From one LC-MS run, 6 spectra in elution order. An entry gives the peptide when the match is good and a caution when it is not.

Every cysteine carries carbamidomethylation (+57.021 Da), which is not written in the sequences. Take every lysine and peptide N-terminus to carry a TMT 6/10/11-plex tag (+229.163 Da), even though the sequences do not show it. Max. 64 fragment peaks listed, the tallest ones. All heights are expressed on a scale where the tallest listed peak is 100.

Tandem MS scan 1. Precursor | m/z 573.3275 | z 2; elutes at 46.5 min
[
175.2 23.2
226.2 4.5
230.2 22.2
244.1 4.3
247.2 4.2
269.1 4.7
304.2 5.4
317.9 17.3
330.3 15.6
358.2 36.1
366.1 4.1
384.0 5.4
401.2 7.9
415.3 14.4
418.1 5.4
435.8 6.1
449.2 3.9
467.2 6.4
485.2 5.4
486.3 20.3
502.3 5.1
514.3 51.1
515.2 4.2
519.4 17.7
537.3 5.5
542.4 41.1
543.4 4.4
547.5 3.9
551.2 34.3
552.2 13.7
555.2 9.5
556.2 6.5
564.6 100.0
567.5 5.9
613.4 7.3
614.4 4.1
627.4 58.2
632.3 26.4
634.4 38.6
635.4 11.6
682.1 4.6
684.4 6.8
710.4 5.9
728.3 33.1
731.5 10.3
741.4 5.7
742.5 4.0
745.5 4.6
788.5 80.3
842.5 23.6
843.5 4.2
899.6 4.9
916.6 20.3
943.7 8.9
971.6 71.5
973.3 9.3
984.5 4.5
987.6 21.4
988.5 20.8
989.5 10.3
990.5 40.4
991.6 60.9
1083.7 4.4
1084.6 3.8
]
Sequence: QGVLTNQ[Deamidated]R
P(correct): 99%
Assigned peaks: y1 175.2 | y2 304.2 | a1 330.3 | b1 358.2 | y3-NH3 401.2 | b2 415.3 | y3 418.1 | a3 486.3 | y4-NH3 502.3 | b3 514.3 | b3 isotope 515.2 | y4 519.4 | p-H2O++ 564.6 | b4 627.4 | y5 632.3 | b5-H2O 710.4 | b5 728.3 | y6 731.5 | y7 788.5 | b6 842.5 | b6 isotope 843.5 | b7 971.6

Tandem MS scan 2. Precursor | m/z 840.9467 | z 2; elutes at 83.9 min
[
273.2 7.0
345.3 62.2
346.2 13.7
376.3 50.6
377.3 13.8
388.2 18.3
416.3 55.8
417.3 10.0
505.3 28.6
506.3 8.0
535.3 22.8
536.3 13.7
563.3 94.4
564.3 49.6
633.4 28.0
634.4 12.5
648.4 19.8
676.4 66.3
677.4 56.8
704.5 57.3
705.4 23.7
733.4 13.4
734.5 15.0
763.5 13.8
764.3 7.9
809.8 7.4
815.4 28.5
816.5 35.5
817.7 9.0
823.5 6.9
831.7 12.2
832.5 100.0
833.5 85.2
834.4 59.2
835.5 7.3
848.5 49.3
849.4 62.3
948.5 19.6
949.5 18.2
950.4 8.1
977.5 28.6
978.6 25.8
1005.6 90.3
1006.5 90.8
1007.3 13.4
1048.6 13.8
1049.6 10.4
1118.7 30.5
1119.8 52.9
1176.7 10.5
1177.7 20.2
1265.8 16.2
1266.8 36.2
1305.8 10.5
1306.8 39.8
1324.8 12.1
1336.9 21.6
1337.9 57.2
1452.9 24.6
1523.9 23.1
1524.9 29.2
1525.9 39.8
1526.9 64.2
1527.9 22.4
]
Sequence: DAFIGDEAQQ[Deamidated]K
P(correct): 95%
Not ruled out: DAFIGDEAQ[Deamidated]QK (5%)
Localization is not certain.
Assigned peaks for the leading candidate: b1 345.3 | y1 376.3 | y1 isotope 377.3 | a2 388.2 | b2 416.3 | y2 505.3 | y2 isotope 506.3 | a3 535.3 | b3 563.3 | y3 633.4 | y3 isotope 634.4 | a4 648.4 | b4 676.4 | y4 704.5 | y4 isotope 705.4 | b5 733.4 | y5-NH3 816.5 | y5 833.5 | y5 isotope 834.4 | b6 848.5 | y6 948.5 | b7 977.5 | y7 1005.6 | b8 1048.6 | b8 isotope 1049.6 | y8 1118.7 | b9 1176.7 | y9 1265.8 | b10 1305.8 | y10 1336.9

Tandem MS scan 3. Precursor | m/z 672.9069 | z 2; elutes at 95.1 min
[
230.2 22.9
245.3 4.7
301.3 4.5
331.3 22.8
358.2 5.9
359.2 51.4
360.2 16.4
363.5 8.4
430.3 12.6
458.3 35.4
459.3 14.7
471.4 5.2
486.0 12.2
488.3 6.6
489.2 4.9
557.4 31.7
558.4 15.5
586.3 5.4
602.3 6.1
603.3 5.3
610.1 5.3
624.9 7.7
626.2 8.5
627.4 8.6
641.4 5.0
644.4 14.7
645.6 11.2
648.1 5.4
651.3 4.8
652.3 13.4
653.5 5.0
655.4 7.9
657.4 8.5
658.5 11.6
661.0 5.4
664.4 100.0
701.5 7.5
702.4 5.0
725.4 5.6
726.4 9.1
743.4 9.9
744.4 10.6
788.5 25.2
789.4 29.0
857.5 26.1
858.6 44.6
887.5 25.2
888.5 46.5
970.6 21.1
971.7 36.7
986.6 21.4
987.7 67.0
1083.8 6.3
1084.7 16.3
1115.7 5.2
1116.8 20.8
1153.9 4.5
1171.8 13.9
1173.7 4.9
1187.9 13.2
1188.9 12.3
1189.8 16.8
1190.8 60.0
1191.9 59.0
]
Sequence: EVVSVNIISR
P(correct): 99%
Termini: one end was not made by the enzyme
Assigned peaks: y2-NH3 245.3 | a1 331.3 | y3-NH3 358.2 | b1 359.2 | b1 isotope 360.2 | a2 430.3 | b2 458.3 | b2 isotope 459.3 | y4-NH3 471.4 | y4 488.3 | b3 557.4 | b3 isotope 558.4 | y5 602.3 | b4 644.4 | y6 701.5 | b5-H2O 725.4 | b5 743.4 | y7 788.5 | b6 857.5 | y8 887.5 | b7 970.6 | y9 986.6 | b8 1083.8

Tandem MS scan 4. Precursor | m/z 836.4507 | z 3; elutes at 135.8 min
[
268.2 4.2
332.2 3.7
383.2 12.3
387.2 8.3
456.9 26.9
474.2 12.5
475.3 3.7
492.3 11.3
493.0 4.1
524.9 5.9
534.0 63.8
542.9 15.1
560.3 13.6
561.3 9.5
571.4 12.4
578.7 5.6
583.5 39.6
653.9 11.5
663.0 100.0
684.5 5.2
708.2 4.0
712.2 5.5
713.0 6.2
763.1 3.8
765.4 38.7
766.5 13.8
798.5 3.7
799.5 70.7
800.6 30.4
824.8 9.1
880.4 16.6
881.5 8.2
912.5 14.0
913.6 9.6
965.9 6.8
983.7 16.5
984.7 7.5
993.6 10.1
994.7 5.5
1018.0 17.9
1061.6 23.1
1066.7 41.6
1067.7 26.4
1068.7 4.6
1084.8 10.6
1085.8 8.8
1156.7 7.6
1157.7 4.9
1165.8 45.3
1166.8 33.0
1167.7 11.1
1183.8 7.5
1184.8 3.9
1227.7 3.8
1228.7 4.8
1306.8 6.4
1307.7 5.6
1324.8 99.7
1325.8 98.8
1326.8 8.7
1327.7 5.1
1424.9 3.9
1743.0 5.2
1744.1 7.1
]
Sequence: VIELDLATVPAYLN[Deamidated]GPHSPDR
P(correct): 99%
Assigned peaks: y7++ 383.2 | y3 387.2 | b6++ 456.9 | y4 474.2 | y4 isotope 475.3 | b7++ 492.3 | b8++ 542.9 | b3 571.4 | y10++ 578.7 | y12-H2O++ 653.9 | y12++ 663.0 | b4 684.5 | y6 708.2 | y13++ 712.2 | y14++ 763.1 | y7 765.4 | y7 isotope 766.5 | y15++ 798.5 | b5 799.5 | b5 isotope 800.6 | y8 880.4 | y8 isotope 881.5 | b6 or y17++ 912.5 | b7 983.7 | b7 isotope 984.7 | y9 993.6 | y9 isotope 994.7 | b17++ 1018.0 | b8-H2O 1066.7 | b8-H2O isotope 1067.7 | b8 1084.8 | b8 isotope 1085.8 | y10 1156.7 | y10 isotope 1157.7 | b9 1183.8 | b9 isotope 1184.8 | y11 1227.7 | y12 1324.8 | y12 isotope 1325.8 | b14 1743.0

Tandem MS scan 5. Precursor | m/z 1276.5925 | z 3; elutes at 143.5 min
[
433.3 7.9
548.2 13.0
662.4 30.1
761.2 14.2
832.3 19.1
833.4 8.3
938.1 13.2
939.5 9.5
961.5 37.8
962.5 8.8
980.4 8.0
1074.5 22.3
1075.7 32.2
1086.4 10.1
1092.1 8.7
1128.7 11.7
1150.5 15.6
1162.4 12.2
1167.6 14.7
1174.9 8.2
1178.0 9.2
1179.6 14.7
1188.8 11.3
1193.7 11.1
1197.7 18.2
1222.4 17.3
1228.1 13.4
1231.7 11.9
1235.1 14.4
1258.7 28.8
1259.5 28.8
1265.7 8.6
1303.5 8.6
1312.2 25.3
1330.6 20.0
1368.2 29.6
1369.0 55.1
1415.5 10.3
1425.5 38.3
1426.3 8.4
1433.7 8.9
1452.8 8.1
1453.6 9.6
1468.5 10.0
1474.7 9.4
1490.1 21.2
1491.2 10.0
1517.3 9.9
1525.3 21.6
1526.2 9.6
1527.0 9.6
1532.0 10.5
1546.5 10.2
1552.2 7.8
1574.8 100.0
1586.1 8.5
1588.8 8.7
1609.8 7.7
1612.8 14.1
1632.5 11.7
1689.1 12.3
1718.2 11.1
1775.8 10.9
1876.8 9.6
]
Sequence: ETM[Oxidation]QCTGLDWCYTGGDCAGSAAIIEAVNDGK isolated at M+3
P(correct): 55%
Not ruled out: ETMQCTGLDW[Oxidation]CYTGGDCAGSAAIIEAVNDGK isolated at M+3 (25%); ETM[Oxidation]Q[Deamidated]CTGLDWCYTGGDCAGSAAIIEAVNDGK isolated at M+2 (10%)
Assigned peaks for the leading candidate: y2 433.3 | y3 548.2 | y4 662.4 | y6 832.3 | y6 isotope 833.4 | y17++ 939.5 | y7 961.5 | y7 isotope 962.5 | y8 1074.5 | b18-H2O++ 1167.6 | y21++ 1179.6 | y10 1258.7 | y23++ 1330.6 | y25++ 1415.5 | y17 1876.8

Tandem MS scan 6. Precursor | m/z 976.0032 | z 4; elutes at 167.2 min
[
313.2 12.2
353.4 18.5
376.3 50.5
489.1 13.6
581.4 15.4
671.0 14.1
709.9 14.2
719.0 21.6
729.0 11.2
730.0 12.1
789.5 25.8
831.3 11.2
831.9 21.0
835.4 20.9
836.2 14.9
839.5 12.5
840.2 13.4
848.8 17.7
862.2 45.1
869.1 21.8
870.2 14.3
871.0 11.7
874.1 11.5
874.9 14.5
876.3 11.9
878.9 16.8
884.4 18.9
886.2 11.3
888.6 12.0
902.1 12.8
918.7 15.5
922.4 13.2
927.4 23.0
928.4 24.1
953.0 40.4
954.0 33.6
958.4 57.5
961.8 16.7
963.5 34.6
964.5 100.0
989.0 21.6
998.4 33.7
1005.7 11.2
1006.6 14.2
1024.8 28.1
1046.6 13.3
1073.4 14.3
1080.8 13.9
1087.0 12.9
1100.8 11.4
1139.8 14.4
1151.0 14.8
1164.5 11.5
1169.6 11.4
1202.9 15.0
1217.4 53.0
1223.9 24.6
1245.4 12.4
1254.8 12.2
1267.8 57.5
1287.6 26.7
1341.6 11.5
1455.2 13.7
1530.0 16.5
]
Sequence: AIAMNTYMESIQSALAAPM[Oxidation]LDTETLGDAQQLK isolated at M+1
P(correct): 90%
Assigned peaks: y1 376.3 | y13++ 831.3 | b6 831.9 | b16++ 963.5 | y9 1202.9 | y21++ 1223.9 | b9 1254.8 | b11 1455.2

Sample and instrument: Derived from Paratrimastix pyriformis. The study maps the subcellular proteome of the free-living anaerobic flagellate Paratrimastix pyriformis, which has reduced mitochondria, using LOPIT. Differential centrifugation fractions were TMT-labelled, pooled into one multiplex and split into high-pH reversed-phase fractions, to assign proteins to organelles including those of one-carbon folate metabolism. Experimental condition: material: cells; tmt channels: differential centrifugation subcellular fractions (LOPIT). Enzyme used for proteolysis: trypsin. Acquisition: CID on Orbitrap Fusion. Fragments were measured at unit resolution, so match them within 0.5 m/z.